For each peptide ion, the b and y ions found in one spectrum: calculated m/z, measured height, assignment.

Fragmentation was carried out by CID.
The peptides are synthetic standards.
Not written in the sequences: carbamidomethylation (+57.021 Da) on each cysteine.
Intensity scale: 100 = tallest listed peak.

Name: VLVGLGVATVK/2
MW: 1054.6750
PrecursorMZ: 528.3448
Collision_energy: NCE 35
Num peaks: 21
213.1598 43 b2
246.1812 6 y2
287.6816 2 y6++
312.2282 4 b3
344.2236 19 y7++
347.2289 12 y3
369.2496 7 b4
372.7343 2 y8++
418.2660 15 y4
422.2686 35 y9++
482.3337 90 b5
517.3344 7 y5
574.3559 71 y6
638.4236 8 b7
687.4399 2 y7
709.4607 9 b8
744.4614 72 y8
810.5084 2 b9
843.5298 100 y9
909.5768 3 b10
956.6139 3 y10

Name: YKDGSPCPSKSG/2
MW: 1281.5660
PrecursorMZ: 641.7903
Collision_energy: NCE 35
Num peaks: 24
291.1663 5 y3
292.1656 24 b2
366.6709 2 y7++
378.1983 2 y4
407.1925 16 b3
410.1869 3 y8++
453.1947 2 b8++
464.2140 10 b4
475.2511 32 y5
496.2111 2 y10++
551.2460 27 b5
560.2586 30 y11++
560.7582 53 b10++
604.2742 100 b11++
635.2817 5 y6
648.2988 1 b6
732.3345 59 y7
808.3294 62 b7
819.3665 8 y8
876.3880 38 y9
905.3822 5 b8
991.4149 58 y10
992.4142 65 b9
1120.5092 2 b10

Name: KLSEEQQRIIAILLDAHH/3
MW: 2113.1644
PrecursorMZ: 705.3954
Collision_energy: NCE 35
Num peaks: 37
242.1863 2 b2
293.1357 3 y2
329.2183 6 b3
353.1876 1 y6++
364.1728 19 y3
409.7296 1 y7++
458.2609 3 b4
479.1997 10 y4
500.2645 10 b8++
501.7902 2 y9++
556.8066 21 b9++
558.3322 3 y10++
587.3035 4 b5
592.2838 24 y5
613.3486 40 b10++
636.3828 5 y11++
648.8671 60 b11++
715.3621 2 b6
761.9512 41 b13++
764.4413 5 y13++
818.4519 30 y7
828.9626 13 y14++
843.4207 3 b7
876.0067 98 b15++
889.4890 19 y8
893.4839 8 y15++
911.5253 24 b16++
936.9999 78 y16++
980.0547 100 b17++
993.5420 62 y17++
999.5218 3 b8
1002.5731 5 y9
1112.6058 8 b9
1115.6571 2 y10
1225.6899 4 b10
1296.7271 2 b11
1409.8110 2 b12